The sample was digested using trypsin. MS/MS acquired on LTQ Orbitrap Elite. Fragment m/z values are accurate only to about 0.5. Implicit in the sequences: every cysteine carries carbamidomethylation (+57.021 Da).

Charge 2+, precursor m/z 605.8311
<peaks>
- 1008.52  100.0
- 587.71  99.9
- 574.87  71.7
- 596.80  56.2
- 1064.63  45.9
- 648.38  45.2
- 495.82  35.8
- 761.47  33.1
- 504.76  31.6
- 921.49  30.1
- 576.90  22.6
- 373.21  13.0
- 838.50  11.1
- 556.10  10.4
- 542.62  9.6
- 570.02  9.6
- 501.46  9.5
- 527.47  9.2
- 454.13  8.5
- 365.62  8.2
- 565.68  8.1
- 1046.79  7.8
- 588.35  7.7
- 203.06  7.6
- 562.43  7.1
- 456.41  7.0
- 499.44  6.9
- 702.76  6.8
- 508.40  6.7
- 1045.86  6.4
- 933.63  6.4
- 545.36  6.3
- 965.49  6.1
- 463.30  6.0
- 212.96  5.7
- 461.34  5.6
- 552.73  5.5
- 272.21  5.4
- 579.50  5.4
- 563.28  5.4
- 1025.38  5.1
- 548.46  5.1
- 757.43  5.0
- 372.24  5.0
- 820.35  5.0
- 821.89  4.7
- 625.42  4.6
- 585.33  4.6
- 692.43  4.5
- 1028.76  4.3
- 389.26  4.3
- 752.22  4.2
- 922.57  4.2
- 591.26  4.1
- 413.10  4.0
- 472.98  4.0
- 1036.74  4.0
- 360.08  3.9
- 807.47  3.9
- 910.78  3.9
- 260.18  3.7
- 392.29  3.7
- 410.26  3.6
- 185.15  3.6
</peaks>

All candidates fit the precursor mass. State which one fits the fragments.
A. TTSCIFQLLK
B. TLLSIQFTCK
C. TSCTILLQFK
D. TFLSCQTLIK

TTSCIFQLLK, choice A.

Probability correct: 99%
Assigned peaks:
ion	m/z
b2-H2O	185.15
b2	203.06
y2	260.18
b3-H2O	272.21
y3	373.21
y7^2	461.34
y4	501.46
y8^2	504.76
p-H2O^2	596.80
y5	648.38
y6	761.47
b7-H2O	820.35
b7	838.50
y7	921.49
y7 isotope	922.57
y8	1008.52
b9	1064.63